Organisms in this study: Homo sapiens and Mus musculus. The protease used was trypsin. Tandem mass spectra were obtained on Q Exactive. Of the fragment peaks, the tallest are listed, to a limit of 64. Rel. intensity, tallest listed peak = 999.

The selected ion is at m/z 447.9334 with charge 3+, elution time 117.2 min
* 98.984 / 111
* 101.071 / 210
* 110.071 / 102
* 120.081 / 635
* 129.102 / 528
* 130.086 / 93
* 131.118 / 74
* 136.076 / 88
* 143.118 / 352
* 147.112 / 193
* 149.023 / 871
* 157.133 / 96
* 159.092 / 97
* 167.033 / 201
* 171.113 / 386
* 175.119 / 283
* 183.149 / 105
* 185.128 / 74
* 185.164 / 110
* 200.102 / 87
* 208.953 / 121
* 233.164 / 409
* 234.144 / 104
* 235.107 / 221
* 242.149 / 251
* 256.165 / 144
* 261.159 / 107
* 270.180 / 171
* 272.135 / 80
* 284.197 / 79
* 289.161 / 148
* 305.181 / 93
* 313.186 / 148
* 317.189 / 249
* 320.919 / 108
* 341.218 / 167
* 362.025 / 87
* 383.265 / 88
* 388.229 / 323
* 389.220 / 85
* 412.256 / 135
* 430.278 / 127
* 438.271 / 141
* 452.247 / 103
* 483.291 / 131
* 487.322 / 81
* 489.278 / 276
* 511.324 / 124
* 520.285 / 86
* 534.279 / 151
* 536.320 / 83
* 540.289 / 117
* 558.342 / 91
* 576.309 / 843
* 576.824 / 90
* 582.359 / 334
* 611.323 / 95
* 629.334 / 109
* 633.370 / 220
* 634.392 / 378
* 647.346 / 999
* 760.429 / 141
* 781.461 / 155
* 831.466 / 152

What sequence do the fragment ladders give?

The precursor is at m/z 447.9334, its charge is 3+, and its neutral mass is 1340.778 Da.

y fragments, read from the C-terminus, starting with one water and one proton (19.018):
y1 175.119: +156.101 = R
y2 289.161: +114.042 = N
y3 388.229: +99.068 = V
y4 489.278: +101.049 = T
y5 576.309: +87.031 = S
y6 647.346: +71.037 = A
y7 760.429: +113.083 = L/I
y8 831.466: +71.037 = A
From the final y ion to the whole peptide (MH+): 510.32 = an unresolved gap

Series: b; read from: N-terminus; start: a proton (1.007):
b2 171.113: +170.106 = a mass that would fit A + V, or G + L/I
b3 270.180: +99.067 = V
b4 383.265: +113.085 = L/I
b5 511.324: +128.059 = Q
b6 582.359: +71.035 = A

Putting the steps together: {170.106}VLQALASTVNR. This is not a full sequence. I and L are not distinguished.

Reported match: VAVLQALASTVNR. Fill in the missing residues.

VA accounts for the 170.106 gap (calc. 170.106).
Whole peptide: calculated 1340.778 Da, measured 1340.778.

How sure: 99%
Fragment ions:
647.35: y6
576.31: y5
171.11: b2
143.12: a2
582.36: b6
388.23: y3
175.12: y1
489.28: y4
101.07: imm(Q)
270.18: b3
341.22: VLQ internal
831.47: y8
313.19: LQA internal
289.16: y2
256.17: ALA internal
760.43: y7
412.26: AVLQ internal
511.32: b5
629.33: y6-H2O
383.27: b4
272.14: y2-NH3
284.20: AVL internal